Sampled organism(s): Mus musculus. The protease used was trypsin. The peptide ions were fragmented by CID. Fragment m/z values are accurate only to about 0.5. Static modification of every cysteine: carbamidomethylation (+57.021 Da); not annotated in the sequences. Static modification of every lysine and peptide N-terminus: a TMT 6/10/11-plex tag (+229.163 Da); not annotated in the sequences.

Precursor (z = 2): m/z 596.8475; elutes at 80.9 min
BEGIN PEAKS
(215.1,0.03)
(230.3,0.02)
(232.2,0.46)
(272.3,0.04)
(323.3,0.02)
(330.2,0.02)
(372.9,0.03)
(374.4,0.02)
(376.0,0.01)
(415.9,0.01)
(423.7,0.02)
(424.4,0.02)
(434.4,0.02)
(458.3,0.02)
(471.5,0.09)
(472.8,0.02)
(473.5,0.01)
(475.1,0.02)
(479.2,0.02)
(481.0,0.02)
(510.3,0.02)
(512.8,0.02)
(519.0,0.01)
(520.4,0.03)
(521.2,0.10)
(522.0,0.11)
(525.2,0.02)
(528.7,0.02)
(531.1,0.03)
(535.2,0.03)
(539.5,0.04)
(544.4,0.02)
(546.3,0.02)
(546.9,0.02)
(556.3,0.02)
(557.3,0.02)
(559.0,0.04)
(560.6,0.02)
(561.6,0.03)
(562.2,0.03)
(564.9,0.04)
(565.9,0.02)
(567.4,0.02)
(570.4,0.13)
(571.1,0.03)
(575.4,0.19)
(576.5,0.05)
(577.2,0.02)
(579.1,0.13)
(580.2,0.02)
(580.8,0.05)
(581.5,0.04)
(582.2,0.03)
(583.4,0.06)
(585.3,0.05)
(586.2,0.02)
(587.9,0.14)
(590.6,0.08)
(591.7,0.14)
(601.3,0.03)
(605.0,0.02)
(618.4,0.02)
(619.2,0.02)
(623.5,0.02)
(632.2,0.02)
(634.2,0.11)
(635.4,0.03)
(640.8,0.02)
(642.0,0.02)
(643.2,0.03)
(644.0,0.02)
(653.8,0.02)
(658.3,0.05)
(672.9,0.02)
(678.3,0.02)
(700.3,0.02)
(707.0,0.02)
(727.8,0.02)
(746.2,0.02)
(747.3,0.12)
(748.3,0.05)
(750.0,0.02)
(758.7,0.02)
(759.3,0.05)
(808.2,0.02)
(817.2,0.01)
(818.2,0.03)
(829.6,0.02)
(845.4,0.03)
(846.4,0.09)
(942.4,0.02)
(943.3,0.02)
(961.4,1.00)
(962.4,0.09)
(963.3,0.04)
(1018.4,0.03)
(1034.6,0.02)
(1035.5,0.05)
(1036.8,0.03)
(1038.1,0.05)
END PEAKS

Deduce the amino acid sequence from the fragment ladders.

The neutral mass of the precursor (m/z 596.8475, 2+) is 1191.680 Da.

y series, C-terminal end first, starting from the mass of water plus a proton (19.018):
y2 232.2: +213.2 = maybe G + R, or N + V; order not shown
y? 658.3: +426.1 = a gap that this step does not resolve
y? 759.3: +101.0 = T
Gap between the last y ion and the whole peptide (MH+): 433.4 = maybe F + G, or G + M(+15.99), after taking off the terminal +229.16; order not shown

b ions in order from the N-terminus, measured from a proton (1.007):
b? 535.2: +534.2 = a gap that this step does not resolve
b? 634.2: +99.0 = V
b? 747.3: +113.1 = L/I
b? 846.4: +99.1 = V
b? 961.4: +115.0 = D
b? 1018.4: +57.0 = G
MH+ - H2O - last b ion: 156.3 = R

These steps get as far as <433.4>TVLVDGR, leaving the gaps open. L stands for leucine or isoleucine, which have the same mass.

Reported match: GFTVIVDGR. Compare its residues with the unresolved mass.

433.4 = (+229.16)-GF (calculated 433.253)
Peptide mass: 1191.681 Da (calculated).

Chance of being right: 0.99
Fragment matches: {"y2": 232.2, "b3": 535.2, "parent-H2O++": 587.9, "b4": 634.2, "y6": 658.3, "b5": 747.3, "b5 13C": 748.3, "y7": 759.3, "b6": 846.4, "b7": 961.4, "b7 13C": 962.4, "b8": 1018.4}